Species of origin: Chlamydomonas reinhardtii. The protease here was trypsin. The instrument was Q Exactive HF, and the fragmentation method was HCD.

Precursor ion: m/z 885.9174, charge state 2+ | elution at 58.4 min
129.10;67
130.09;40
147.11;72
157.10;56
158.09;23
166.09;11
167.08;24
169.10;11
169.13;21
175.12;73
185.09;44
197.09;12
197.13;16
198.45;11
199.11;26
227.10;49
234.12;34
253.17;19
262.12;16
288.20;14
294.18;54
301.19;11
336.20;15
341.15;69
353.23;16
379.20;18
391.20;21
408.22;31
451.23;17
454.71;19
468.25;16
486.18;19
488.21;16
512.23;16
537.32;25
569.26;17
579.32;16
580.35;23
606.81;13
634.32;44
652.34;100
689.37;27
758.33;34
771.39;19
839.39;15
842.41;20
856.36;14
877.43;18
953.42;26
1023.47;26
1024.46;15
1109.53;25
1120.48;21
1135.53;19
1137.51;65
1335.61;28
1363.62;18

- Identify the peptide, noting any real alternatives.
  PSPVRDPC(+57.02)NNPENFK
Conf.: 0.99
Alternative assignments: none

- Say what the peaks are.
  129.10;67 y1-H2O
130.09;40 y1-NH3
147.11;72 y1
157.10;56 a2
158.09;23 unknown
166.09;11 unknown
167.08;24 b2-H2O
169.10;11 unknown
169.13;21 PV-CO internal
175.12;73 unknown
185.09;44 b2
197.09;12 unknown
197.13;16 PV internal
198.45;11 unknown
199.11;26 PE-CO internal
227.10;49 PE internal
234.12;34 NF-CO internal
253.17;19 unknown
262.12;16 NF internal
288.20;14 unknown
294.18;54 y2
301.19;11 unknown
336.20;15 unknown
341.15;69 NPE internal
353.23;16 PVR internal
379.20;18 unknown
391.20;21 y3-NH3
408.22;31 y3
451.23;17 unknown
454.71;19 unknown
468.25;16 PVRD internal
486.18;19 PC(+57.02)NN internal
488.21;16 PENF internal
512.23;16 b9²⁺
537.32;25 b5
569.26;17 b10²⁺
579.32;16 unknown
580.35;23 unknown
606.81;13 unknown
634.32;44 y5
652.34;100 b6
689.37;27 unknown
758.33;34 unknown
771.39;19 unknown
839.39;15 unknown
842.41;20 unknown
856.36;14 unknown
877.43;18 unknown
953.42;26 unknown
1023.47;26 b9
1024.46;15 unknown
1109.53;25 unknown
1120.48;21 b10-NH3
1135.53;19 unknown
1137.51;65 b10
1335.61;28 a12
1363.62;18 b12

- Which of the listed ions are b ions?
  b2, b5, b6, b9, b10 and b12.

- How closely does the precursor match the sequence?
  A theoretical m/z of 885.9150 puts the error at +2.7 ppm.

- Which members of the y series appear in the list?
  y1, y2, y3 and y5.

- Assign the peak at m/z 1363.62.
  The m/z 1363.62 peak is b12, meaning the first 12 residues (PSPVRDPCNNPE), charge 1+.